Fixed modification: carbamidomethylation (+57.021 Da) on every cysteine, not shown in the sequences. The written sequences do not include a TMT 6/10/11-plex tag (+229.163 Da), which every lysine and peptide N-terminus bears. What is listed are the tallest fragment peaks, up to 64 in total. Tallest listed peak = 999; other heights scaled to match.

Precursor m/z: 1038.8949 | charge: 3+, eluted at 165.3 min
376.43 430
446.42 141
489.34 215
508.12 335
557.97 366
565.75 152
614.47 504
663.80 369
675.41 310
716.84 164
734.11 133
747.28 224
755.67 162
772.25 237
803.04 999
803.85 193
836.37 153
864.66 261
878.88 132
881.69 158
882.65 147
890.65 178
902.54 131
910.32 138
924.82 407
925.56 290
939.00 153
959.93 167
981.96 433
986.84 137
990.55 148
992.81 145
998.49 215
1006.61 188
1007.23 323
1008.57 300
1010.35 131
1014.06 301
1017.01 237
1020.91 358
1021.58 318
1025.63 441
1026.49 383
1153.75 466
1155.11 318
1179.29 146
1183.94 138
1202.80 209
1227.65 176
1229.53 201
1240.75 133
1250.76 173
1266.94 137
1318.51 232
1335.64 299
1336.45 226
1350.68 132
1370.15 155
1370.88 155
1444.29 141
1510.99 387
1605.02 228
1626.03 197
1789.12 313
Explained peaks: 557.97 -> b(8)(2+); 614.47 -> b(9)(2+) or b(4)-18; 663.80 -> b(10)(2+); 803.04 -> b(12)(2+); 924.82 -> b(14)(2+); 939.00 -> y(25)(3+); 981.96 -> b(15)(2+); 1025.63 -> y(10); 1153.75 -> y(11); 1227.65 -> b(9); 1266.94 -> y(12); 1350.68 -> b(22)(2+); 1510.99 -> y(14); 1605.02 -> b(12); 1626.03 -> y(15); 1789.12 -> y(16)
Proposed peptides:
* AIAFDMHVIVYDPFLQPAQIEAIGAR (0.90)
PTMs: only the fixed ones; Molecular formula: C142[13C]4H225N34[15N]O38S; Source protein: Phosphoglycerate dehydrogenase (PAPYR_6384, A0ABQ8UHT1); Protein's organism: Paratrimastix pyriformis; Measured neutral mass: 3113.663 Da

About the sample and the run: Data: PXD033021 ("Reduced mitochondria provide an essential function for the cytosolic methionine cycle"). Sampled organism(s): Paratrimastix pyriformis. Experimental condition: material: cells; tmt channels: differential centrifugation subcellular fractions (LOPIT). The protein sample was treated with trypsin for digestion. The fragmentation method was CID, and the measurements were made on Orbitrap Fusion. Fragment masses are of low resolution, good to about 0.5 m/z.